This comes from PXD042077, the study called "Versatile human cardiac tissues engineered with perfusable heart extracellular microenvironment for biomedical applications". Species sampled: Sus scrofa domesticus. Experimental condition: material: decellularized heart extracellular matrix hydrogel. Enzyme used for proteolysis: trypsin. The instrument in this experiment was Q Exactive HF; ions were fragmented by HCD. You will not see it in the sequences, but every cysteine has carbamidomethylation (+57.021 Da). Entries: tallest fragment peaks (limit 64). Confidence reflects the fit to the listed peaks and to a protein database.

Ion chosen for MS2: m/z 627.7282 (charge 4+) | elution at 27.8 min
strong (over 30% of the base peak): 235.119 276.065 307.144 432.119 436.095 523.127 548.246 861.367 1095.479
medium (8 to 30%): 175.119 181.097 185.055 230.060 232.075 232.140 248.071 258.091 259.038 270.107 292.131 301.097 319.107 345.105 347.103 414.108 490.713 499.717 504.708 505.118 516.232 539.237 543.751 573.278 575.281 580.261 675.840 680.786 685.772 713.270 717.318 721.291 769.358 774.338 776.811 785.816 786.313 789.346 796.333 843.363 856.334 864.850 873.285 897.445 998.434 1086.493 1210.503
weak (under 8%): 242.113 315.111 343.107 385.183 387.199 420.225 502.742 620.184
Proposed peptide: CDCSPCGTEACDPHSGHCLCK
Confidence: 99%
Theoretical neutral mass: 2506.8851 Da | Precursor error: -0.6 ppm | Explained intensity: 68% | Cleavages seen: 17 of 20 | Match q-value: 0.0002 | Observed mass: 2506.884 Da | Residues the ladder does not order: C1-D2, G7-T8, C20-K21
Peaks accounted for: 548.246 -> y9²⁺; 861.367 -> y7; 523.127 -> b4; 1095.479 -> y9; 276.065 -> b2; 307.144 -> y2; 235.119 -> internal PH; 436.095 -> b3; 721.291 -> y12²⁺; 499.717 -> y8²⁺; 774.338 -> y6; 539.237 -> y9-H2O²⁺; 685.772 -> y11²⁺; 319.107 -> internal CGT; 580.261 -> y4; 248.071 -> a2; 505.118 -> b4-H2O; 232.075 -> internal AC; 717.318 -> y5; 856.334 -> y15-NH3²⁺; 998.434 -> y8; 516.232 -> internal PHSGH; 776.811 -> y13-H2O²⁺; 490.713 -> y8-H2O²⁺; 864.850 -> y15²⁺; 786.313 -> y13²⁺ M+1; 301.097 -> internal CGT-H2O; 1210.503 -> y10; 347.103 -> internal ACD; 785.816 -> y13²⁺; 258.091 -> internal PC; 843.363 -> y7-H2O; 315.111 -> internal PCG; 620.184 -> b5; 420.225 -> y3